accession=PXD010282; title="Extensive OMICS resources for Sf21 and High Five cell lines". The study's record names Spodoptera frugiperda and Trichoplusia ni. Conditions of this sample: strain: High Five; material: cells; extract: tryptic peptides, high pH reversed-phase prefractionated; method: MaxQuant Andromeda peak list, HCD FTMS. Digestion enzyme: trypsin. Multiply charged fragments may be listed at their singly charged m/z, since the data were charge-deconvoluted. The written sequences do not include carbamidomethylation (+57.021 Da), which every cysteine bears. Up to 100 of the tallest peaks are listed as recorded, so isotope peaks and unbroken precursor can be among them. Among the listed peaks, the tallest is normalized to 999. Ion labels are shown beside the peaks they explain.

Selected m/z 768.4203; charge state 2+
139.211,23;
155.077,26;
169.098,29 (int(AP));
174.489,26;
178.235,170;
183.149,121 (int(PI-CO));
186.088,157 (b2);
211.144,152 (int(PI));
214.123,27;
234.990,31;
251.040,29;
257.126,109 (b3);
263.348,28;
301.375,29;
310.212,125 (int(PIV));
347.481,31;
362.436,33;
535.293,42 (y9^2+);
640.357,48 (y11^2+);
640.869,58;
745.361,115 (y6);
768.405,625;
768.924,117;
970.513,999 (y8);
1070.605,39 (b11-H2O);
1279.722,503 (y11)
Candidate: NAAPIVPKPEACIR
Posterior probability: 0.90
PTMs: only the fixed ones
Monoisotopic mass: 1534.8290 Da
Error: -1.9 ppm
Intensity explained: 66%
Bonds covered: 5 of 13
Neutral mass: 1534.826 Da
Order taken from the database: N1-A2, P4-I5, P7-K8, P9-R14